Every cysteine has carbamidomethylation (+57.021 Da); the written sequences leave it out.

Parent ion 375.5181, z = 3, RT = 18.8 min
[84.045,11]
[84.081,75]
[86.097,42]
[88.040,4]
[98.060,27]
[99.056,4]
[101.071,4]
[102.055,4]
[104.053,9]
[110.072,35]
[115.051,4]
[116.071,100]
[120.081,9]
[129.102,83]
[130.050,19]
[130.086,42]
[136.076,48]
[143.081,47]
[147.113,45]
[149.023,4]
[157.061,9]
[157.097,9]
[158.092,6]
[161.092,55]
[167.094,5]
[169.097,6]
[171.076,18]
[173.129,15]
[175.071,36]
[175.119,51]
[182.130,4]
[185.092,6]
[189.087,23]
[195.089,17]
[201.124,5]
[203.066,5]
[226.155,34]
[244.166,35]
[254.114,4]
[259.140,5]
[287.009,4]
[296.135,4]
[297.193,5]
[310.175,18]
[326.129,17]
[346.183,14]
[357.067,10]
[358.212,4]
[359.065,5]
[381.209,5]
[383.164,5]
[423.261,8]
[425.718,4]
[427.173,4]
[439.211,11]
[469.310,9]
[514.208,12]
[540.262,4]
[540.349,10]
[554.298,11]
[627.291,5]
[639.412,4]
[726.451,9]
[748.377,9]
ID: STSTGHMIYK
ID confidence: confident
Backbone bonds with an ion: 7 of 9
Order not shown by the fragments: S1-T2, S3-T4
Fragment assignments: y1 = 147.113 | y2 = 310.175 | y3 = 423.261 | y4 = 554.298 | y5(2+) = 346.183 | y6 = 748.377 | b2 = 189.087 | y1-H2O = 129.102 | y1-NH3 = 130.086 | b2-H2O = 171.076 | a2 = 161.092 | internal-TGH = 296.135 | internal-GHM = 326.129 | internal-STGH = 383.164 | internal-TGHM = 427.173 | internal-GHMI = 439.211 | imm K-NH3 = 84.081 | imm L/I = 86.097 | imm M = 104.053 | imm H = 110.072 | imm Y = 136.076

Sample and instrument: The analysed material came from Dreissena polymorpha. Cleaved with trypsin. Analysis was carried out on Q Exactive HF.